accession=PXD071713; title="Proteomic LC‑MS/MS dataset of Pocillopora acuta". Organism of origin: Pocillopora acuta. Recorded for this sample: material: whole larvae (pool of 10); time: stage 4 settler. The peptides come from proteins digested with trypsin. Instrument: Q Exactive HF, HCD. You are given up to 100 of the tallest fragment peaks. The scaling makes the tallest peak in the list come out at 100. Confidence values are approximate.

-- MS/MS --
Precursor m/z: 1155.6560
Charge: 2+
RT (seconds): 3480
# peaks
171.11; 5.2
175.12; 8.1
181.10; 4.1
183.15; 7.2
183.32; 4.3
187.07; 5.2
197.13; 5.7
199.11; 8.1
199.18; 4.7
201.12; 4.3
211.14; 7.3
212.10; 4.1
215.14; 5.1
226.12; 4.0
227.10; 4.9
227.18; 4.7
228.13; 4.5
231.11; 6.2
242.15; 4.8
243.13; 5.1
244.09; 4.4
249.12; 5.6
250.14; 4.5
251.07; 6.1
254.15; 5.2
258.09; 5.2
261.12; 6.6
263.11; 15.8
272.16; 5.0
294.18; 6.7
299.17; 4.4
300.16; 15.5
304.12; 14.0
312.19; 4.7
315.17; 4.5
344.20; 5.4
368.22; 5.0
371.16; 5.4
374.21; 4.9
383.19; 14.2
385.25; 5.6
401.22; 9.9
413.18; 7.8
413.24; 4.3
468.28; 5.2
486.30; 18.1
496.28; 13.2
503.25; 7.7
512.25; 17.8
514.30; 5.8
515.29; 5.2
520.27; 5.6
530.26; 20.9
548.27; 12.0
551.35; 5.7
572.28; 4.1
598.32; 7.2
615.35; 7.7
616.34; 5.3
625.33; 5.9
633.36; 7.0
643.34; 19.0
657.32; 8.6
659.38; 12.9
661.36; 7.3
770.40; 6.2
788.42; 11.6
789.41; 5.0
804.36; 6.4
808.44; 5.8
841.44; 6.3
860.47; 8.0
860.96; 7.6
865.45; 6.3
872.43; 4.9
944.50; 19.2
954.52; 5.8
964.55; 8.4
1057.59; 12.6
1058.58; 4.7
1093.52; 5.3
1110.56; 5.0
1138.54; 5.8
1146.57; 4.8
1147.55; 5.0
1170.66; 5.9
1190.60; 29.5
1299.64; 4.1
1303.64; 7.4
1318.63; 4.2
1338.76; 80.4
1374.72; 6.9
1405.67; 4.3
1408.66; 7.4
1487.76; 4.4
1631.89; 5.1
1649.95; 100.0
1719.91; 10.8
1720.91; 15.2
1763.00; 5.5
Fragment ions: 187.07 is b2+, 228.13 is int. AGV, 272.16 is a3+, 294.18 is int. TLP-H2O, 300.16 is b3+, 312.19 is int. TLP, 413.24 is int. TLPT, 514.30 is y5-NH3+, 520.27 is a5+, 530.26 is b5-H2O+, 548.27 is b5+, 551.35 is int. PAILGV, 643.34 is b6-H2O+, 659.38 is y7+, 661.36 is b6+, 770.40 is y8-H2O+, 788.42 is y8+, 841.44 is b8-H2O+, 944.50 is y10+, 954.52 is b9-H2O+, 1057.59 is y11+, 1170.66 is y12+, 1338.76 is y14+, 1649.95 is y17+
Top candidate: EGIFTLPTIPAILGVEGAGVVEK
Reliability: fairly high, 90%
Runners-up: none
Chemical formula: C107H176N24O32 | Monoisotopic mass: 2309.2882 Da | Explained intensity: 42% | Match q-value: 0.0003 | Observed mass: 2309.297 Da